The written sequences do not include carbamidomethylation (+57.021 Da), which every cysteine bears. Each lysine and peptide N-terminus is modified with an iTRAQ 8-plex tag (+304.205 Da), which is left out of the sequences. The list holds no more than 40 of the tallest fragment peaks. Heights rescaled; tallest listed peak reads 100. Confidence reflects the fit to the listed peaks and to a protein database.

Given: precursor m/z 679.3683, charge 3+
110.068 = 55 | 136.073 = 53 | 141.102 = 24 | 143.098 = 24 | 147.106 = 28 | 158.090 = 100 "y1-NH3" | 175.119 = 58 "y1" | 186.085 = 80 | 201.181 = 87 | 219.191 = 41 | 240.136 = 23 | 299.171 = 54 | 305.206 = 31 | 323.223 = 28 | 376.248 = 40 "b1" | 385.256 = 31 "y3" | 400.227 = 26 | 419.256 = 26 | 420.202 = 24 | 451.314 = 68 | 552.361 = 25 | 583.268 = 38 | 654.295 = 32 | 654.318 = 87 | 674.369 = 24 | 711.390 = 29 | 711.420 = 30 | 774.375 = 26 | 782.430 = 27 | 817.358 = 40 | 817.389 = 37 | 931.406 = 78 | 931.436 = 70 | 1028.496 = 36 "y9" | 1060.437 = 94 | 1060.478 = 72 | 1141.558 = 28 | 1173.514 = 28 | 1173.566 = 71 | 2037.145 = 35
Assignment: APTHAILNEEGVDLPR
Est. probability: 90%
Modifications: only the fixed ones
Chemical formula: C82[13C]7H146N25[15N]O28
Precursor error: -8.6 ppm
Intensity explained: 15%
Backbone bonds with an ion: 4 of 15
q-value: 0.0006
Precursor neutral mass: 2035.083 Da

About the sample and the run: Biological source: Arachis hypogaea. Conditions of this sample: run type: fraction series; material: shell; extract: high-pH reversed-phase peptide fraction; itraq channels: mixed treatment conditions. Digest: trypsin. Instrument for these spectra: TripleTOF 5600.